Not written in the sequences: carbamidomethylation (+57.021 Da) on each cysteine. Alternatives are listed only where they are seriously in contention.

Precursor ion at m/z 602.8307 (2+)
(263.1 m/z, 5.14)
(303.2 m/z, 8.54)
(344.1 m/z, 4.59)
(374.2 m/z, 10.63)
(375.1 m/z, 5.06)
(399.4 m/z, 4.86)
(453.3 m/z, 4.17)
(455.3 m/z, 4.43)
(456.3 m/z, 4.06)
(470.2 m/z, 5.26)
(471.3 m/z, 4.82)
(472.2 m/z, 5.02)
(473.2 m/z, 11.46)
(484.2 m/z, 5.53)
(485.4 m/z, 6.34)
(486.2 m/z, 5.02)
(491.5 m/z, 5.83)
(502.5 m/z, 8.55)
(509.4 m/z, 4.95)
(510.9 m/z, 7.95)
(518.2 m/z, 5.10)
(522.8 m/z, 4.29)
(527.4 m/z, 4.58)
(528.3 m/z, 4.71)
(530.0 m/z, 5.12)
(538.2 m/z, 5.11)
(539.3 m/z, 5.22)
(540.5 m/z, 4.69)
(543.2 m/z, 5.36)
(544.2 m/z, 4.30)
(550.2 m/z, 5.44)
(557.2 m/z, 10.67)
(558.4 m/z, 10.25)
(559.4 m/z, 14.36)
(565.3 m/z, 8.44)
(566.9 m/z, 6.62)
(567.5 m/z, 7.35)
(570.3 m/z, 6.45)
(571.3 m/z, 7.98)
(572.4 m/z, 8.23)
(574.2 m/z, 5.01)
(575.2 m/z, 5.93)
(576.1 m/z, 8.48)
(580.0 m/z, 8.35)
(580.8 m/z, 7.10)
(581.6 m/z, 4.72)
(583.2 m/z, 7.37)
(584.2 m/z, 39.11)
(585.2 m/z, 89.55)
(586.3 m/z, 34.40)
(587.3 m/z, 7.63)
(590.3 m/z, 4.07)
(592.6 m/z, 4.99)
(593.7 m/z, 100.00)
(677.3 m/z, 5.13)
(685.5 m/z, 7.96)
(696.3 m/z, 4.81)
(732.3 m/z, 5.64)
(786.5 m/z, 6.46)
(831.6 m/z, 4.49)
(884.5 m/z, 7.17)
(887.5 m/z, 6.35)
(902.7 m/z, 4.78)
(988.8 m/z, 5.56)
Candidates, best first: {"TDTTTVIVAGAR": 0.99}
Precursor mass error: +0.8 ppm | Residues the ladder does not order: T1-T3, G10-R12
What each peak is: {"y3": 303.2, "y4": 374.2, "y5": 473.2, "y6": 586.3, "y7": 685.5, "y8": 786.5, "y9": 887.5, "b7": 732.3, "y5-H2O": 455.3, "b9-H2O": 884.5, "precursor-H2O^2": 593.7, "y6 M+1": 587.3}

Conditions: The protease here was trypsin. The instrument in this experiment was LTQ Orbitrap. Low-resolution MS/MS; allow 0.5 m/z on fragment masses.